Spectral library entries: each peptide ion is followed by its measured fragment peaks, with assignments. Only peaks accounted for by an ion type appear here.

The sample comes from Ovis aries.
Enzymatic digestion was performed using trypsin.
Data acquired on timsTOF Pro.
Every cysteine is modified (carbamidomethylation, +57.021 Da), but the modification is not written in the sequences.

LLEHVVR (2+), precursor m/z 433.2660
x 237.135 | y 6 | ann HV internal
x 249.098 | y 8 | ann EH-18 internal
x 267.111 | y 17 | ann EH internal
x 274.184 | y 17 | ann y2
x 320.185 | y 5 | ann y5^2+
x 356.232 | y 5 | ann y3-17
x 373.257 | y 43 | ann y3
x 376.722 | y 21 | ann y6^2+
x 380.193 | y 8 | ann LEH internal
x 475.275 | y 8 | ann b4-18
x 510.316 | y 73 | ann y4
x 621.355 | y 19 | ann y5-18
x 639.358 | y 100 | ann y5
x 752.448 | y 32 | ann y6
Certainty: high